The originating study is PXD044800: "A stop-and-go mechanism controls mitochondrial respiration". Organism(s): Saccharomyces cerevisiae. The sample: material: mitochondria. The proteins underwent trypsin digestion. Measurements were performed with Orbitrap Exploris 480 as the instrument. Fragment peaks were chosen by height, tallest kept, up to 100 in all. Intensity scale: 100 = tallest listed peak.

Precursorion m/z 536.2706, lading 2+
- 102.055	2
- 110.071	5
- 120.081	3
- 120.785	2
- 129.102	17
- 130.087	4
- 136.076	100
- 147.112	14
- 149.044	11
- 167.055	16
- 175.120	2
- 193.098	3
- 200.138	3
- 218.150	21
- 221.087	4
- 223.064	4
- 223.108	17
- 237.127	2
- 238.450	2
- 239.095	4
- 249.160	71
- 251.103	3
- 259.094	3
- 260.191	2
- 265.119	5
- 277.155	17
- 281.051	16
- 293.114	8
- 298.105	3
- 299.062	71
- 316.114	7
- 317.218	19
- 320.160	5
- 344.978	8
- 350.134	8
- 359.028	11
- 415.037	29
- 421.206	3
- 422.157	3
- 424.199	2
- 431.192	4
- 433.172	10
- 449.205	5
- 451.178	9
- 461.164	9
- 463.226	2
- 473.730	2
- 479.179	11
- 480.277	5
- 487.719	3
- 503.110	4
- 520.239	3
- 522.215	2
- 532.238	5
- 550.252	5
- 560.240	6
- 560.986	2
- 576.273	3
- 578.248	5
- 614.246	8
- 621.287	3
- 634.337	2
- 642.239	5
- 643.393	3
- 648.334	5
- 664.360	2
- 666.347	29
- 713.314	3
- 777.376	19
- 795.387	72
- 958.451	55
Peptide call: IYEEGYVAK
Confidence in the match: near certain, 99%
Formula: C50H74N10O16; Mass error: -1.7 ppm; Protein match: MICOS complex subunit MIC27 (MIC27, P50945); Protein's organism: Saccharomyces cerevisiae; Order taken from the database: E4-G5
Assigned peaks:
147.11  y1
218.15  y2
317.22  y3
480.28  y4
666.35  y6
795.39  y7
958.45  y8
277.16  b2
129.10  y1-18
130.09  y1-17
200.14  y2-18
648.33  y6-18
777.38  y7-18
249.16  a2
259.09  int. EE
265.12  int. YE-28
293.11  int. YE
298.11  int. EEG-18
316.11  int. EEG
320.16  int. GYV
350.13  int. EGY
422.16  int. YEE
449.21  int. EGYV
479.18  int. YEEG
102.06  imm. E
136.08  imm. Y